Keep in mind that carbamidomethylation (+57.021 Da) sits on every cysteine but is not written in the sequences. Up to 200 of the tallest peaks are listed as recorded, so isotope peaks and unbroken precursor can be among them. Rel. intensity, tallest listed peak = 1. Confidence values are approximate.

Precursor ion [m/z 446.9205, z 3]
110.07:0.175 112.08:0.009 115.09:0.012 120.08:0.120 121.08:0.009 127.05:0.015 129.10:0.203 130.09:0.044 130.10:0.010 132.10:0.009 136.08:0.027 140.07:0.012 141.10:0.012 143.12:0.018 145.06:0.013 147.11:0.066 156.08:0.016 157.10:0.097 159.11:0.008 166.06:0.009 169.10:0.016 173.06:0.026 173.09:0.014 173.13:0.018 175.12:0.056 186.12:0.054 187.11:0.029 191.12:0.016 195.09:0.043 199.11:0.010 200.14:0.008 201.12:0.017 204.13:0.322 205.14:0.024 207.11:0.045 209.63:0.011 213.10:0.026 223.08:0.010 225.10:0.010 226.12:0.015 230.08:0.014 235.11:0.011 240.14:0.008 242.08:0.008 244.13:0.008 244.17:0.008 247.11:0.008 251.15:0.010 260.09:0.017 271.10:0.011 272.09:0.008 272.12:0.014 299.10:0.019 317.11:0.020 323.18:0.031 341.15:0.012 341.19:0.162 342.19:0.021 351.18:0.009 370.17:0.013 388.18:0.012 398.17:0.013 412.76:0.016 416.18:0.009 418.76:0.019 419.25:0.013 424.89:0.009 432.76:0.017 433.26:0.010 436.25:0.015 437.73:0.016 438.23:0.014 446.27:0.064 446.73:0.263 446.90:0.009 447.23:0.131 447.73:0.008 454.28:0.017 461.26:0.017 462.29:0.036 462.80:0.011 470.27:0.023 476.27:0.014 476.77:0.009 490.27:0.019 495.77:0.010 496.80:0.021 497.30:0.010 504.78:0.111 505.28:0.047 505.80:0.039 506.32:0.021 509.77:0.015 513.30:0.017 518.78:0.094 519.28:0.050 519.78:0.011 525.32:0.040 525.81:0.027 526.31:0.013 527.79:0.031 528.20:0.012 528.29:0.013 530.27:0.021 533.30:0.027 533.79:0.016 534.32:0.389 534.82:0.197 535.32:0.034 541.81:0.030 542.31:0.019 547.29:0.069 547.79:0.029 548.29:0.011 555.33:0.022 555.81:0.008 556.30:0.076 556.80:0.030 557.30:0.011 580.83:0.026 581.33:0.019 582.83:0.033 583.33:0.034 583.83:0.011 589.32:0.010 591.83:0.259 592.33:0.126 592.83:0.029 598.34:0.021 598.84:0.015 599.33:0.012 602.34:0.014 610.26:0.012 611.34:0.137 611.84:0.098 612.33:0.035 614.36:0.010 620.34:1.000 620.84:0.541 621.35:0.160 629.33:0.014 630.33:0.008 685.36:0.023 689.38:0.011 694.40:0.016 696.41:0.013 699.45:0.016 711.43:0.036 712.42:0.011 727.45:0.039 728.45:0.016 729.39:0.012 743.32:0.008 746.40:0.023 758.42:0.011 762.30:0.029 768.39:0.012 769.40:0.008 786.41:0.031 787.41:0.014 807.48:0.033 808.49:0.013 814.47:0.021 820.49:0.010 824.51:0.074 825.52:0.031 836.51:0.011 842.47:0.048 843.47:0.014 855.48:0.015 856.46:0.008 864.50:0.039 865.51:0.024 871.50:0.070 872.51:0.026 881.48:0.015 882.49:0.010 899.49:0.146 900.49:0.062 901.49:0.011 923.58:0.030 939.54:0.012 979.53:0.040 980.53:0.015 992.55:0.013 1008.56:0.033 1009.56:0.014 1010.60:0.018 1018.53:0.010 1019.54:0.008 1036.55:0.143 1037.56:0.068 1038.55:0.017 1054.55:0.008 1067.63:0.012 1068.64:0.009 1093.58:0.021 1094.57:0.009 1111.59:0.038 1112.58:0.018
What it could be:
#1 VGDGSVLRTIHGK (prob. 0.99)
PTMs: none
Formula: C57H99N19O18
Calculated mass: 1337.7415 Da
Mass error: -1.4 ppm
Bond coverage: 12 of 12
Neutral mass: 1337.740 Da
Ion assignments: y1 147.11, y2 204.13, y3 341.19, y4 454.28, y5 555.33, y6 711.43, y7 824.51, y7(2+) 412.76, y8 923.58, y8(2+) 462.29, y9(2+) 505.80, y10 1067.63, y10(2+) 534.32, y11(2+) 591.83, y12(2+) 620.34, b2 157.10, b3 272.12, b5 416.18, y1-NH3 130.09, y2-H2O 186.12, y2-NH3 187.11, y3-H2O 323.18, y6-NH3 694.40, y7-NH3 807.48, y9-H2O(2+) 496.80, y10-H2O(2+) 525.32, y11-H2O(2+) 582.83, y12-H2O(2+) 611.34, b5-H2O 398.17, a2 129.10, a3 244.13, a5 388.18, int. GS-H2O 127.05, int. GS 145.06, int. GD 173.06, int. HG 195.09, int. GDG 230.08, int. DGS-H2O 242.08, int. IH 251.15, int. DGS 260.09, int. GDGS 317.11, immonium H 110.07, a2 iso1 130.10, y2 iso1 205.14, y3 iso1 342.19, y8(2+) iso1 462.80, y10(2+) iso1 534.82, y10(2+) iso2 535.32, y11-H2O(2+) iso1 583.33, y11-H2O(2+) iso2 583.83, y11(2+) iso1 592.33, y11(2+) iso2 592.83, y12-H2O(2+) iso1 611.84, y12-H2O(2+) iso2 612.33, y12(2+) iso1 620.84, y12(2+) iso2 621.35, y7-NH3 iso1 808.49, y7 iso1 825.52, y10 iso1 1068.64

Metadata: Recorded for this sample: run type: standard. Fragmentation method: HCD. The sample consists of synthetic peptides.